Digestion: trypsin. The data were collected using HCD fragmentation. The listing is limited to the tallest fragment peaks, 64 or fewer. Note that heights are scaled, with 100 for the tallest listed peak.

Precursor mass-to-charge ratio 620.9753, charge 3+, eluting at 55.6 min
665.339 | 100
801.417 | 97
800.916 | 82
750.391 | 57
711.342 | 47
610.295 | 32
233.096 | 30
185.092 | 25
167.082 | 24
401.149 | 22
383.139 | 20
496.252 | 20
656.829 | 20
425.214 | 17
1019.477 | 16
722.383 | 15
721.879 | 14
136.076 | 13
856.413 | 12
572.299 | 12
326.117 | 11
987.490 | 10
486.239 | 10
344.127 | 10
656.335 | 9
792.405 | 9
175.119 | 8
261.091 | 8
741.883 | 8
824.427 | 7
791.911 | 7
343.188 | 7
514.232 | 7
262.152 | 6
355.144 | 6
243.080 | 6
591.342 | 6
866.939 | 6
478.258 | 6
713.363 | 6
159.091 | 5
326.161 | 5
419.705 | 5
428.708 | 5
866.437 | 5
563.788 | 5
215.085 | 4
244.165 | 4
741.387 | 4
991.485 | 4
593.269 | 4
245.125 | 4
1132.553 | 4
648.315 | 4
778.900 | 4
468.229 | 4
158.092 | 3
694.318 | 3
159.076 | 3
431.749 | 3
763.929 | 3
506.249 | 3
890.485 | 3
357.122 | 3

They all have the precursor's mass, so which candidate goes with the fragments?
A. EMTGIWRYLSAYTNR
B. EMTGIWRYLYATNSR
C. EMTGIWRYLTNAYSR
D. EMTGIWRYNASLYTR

EMTGIWRYLTNAYSR, candidate C. b and y ions with a match: 11 for A, 12 for B, 15 for C and 10 for D.

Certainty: 99%
Assignments: imm Y at 136.076, y1-NH3 at 158.092, internal TG at 159.076, imm W at 159.091, y1 at 175.119, a2 at 233.096, b2-H2O at 243.080, y2-NH3 at 245.125, b2 at 261.091, y2 at 262.152, internal WR at 343.188, b3-H2O at 344.127, b4-H2O at 401.149, y3 at 425.214, b7-H2O++ at 428.708, y4 at 496.252, internal WRY at 506.249, b5-H2O at 514.232, y9-NH3++ at 563.788, y9++ at 572.299, y5-NH3 at 593.269, y5 at 610.295, y10-H2O++ at 656.335, y10-NH3++ at 656.829, y10++ at 665.339, y6-NH3 at 694.318, y6 at 711.342, y11-NH3++ at 713.363, y11++ at 721.879, y11++ isotope at 722.383, y12-H2O++ at 741.387, y12-NH3++ at 741.883, y12++ at 750.391, y13-H2O++ at 791.911, y13-NH3++ at 792.405, y13++ at 800.916, y13++ isotope at 801.417, y7 at 824.427, b7-H2O at 856.413, y14++ at 866.437, y14++ isotope at 866.939, y8 at 987.490, b8-H2O at 1019.477, b9-H2O at 1132.553